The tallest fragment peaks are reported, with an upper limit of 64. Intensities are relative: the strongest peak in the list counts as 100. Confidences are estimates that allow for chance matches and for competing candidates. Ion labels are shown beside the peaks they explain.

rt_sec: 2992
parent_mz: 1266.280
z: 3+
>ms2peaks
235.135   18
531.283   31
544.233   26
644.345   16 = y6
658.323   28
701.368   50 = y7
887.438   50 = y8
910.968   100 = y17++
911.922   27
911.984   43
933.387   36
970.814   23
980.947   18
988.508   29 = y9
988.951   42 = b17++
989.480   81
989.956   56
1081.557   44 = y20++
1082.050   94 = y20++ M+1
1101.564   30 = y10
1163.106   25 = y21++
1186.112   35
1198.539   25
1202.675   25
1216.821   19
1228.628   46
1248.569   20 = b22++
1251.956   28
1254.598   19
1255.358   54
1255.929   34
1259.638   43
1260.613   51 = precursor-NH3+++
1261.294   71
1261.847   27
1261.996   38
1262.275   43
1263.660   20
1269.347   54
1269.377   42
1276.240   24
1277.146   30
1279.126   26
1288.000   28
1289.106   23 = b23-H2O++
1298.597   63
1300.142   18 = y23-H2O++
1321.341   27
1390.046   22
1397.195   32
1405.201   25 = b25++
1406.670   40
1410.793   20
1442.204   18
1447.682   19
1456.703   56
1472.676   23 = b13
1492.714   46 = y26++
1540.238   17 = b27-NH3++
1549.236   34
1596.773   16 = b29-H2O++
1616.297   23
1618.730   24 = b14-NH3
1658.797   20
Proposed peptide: QKDLGDGVYGFEYYPMIPGTYTVTITWGGQNIGR
How sure: high, 90%
Monoisotopic mass: 3795.8243 Da
Share of listed intensity explained: 33%
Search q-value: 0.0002
Residues whose order the peaks leave open: Q1-V8, Y9-Y13, P15-I17, P18-T22, V23-T24, G29-R34

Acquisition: The origin of the sample is Ovis aries. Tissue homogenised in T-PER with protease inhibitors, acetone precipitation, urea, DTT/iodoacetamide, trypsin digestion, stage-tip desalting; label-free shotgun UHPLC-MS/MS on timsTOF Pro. The peptides come from proteins digested with trypsin. Spectrometer: timsTOF Pro.